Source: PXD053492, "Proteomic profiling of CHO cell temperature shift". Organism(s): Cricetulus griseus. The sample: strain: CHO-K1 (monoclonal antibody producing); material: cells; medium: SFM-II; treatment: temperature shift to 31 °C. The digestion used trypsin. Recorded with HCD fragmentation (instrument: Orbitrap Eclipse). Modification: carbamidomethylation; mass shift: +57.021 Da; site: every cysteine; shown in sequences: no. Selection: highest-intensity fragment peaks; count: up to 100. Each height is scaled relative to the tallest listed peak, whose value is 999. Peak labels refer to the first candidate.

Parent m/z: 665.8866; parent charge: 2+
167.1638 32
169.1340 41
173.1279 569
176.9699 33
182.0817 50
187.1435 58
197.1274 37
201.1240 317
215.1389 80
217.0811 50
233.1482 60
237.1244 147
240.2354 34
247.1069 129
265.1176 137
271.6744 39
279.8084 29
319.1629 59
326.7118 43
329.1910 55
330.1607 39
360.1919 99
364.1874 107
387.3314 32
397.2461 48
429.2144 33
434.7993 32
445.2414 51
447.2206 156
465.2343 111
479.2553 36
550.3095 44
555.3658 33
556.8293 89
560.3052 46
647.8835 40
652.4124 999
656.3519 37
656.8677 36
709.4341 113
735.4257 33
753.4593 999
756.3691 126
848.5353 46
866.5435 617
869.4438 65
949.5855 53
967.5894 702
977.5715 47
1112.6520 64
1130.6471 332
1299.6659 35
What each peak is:
  753.4593 y7
  652.4124 y6
  967.5894 y9
  866.5435 y8
  173.1279 a2
  1130.6471 y10
  201.1240 b2
  447.2206 b4-H2O
  237.1244 YT-CO internal
  265.1176 YT internal
  247.1069 YT-H2O internal
  465.2343 b4
  364.1874 b3
  556.8293 y10-H2O++
  215.1389 TL internal
  1112.6520 y10-H2O
  187.1435 TL-CO internal
  329.1910 y3
  949.5855 y9-H2O
  848.5353 y8-H2O
  560.3052 b5-H2O
  326.7118 y6++
  197.1274 TL-H2O internal
  555.3658 y5
Proposed peptide: SLYTLTPLLGPR, probability 99%
Precursor error: -5.2 ppm; Backbone bonds with an ion: 7 of 11; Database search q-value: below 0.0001; Measured neutral mass: 1329.759 Da